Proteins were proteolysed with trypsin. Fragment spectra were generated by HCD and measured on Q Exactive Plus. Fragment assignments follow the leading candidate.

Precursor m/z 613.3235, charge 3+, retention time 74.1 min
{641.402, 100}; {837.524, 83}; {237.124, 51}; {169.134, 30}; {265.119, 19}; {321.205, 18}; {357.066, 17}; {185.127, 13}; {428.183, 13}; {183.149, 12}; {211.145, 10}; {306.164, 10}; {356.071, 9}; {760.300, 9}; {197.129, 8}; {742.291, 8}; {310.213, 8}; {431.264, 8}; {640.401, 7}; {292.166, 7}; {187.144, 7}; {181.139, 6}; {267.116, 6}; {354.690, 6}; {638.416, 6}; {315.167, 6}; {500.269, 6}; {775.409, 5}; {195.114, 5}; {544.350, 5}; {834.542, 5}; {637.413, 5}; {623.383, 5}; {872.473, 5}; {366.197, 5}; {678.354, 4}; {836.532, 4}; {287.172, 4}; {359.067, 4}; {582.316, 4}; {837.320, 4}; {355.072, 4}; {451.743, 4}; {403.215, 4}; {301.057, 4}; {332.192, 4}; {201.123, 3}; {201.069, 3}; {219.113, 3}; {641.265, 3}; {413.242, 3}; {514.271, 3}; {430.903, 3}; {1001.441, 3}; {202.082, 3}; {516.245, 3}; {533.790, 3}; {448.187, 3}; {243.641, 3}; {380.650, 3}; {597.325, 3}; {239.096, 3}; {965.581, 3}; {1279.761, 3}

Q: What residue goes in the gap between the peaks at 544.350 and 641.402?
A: It works out to 97.052, which fits proline (P) (residue mass 97.053).

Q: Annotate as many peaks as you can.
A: 185.127 y1 +R(+10.01), 431.264 y3 +VF, 544.350 y4 +I, 641.402 y5 +P, 321.205 y5++, 837.524 y7 +PV, 965.581 y8 +Q, 265.119 b2 +TY, 428.183 b3 +Y, 760.300 b7, 1001.441 b9 +LQ, 315.167 y2-NH3, 742.291 b7-H2O, 237.124 a2, 169.134 int PV-CO, 183.149 int PI-CO, 197.129 int PV, 202.082 int SGG, 211.145 int PI, 310.213 int VPI

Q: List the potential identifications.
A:
1. TYYMSGGLQPVPIVFR(+10.01) | 99%

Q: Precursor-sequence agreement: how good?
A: A theoretical m/z of 613.3230 puts the error at +0.8 ppm.

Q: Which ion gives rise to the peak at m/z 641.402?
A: It is y5 at m/z 641.402: the last 5 residues (PIVFR), charge 1+.